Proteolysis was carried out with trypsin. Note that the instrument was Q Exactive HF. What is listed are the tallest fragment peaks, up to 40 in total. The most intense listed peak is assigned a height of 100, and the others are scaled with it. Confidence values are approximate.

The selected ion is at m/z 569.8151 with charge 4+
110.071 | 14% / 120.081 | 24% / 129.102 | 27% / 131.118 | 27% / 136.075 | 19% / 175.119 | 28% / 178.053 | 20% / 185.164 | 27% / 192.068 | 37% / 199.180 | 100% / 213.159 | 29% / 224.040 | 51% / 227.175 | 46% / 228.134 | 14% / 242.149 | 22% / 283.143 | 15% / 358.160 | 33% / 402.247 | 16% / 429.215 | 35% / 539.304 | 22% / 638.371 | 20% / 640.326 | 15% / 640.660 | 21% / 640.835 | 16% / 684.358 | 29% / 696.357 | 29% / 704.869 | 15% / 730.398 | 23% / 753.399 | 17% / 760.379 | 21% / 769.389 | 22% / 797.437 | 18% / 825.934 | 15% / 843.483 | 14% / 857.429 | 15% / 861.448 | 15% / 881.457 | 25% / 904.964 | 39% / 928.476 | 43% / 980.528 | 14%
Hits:
1. LILQSALEQGDKVQDVHNIR (99%)
Modifications: none
Calculated monoisotopic mass: 2275.2284 Da
Mass error: +1.3 ppm
Residues whose order the peaks leave open: L3-Q4, G10-K12, N18-I19
Explained peaks:
175.119	y1
402.247	y3
539.304	y4
638.371	y5
753.399	y6
881.457	y7
980.528	y8
640.835	y11^2
704.869	y12^2
769.389	y13^2
825.934	y14^2
861.448	y15^2
904.964	y16^2
227.175	b2
696.357	y12-NH3^2
760.379	y13-H2O^2
199.180	a2
228.134	int. VQ
242.149	int. LQ
110.071	immonium H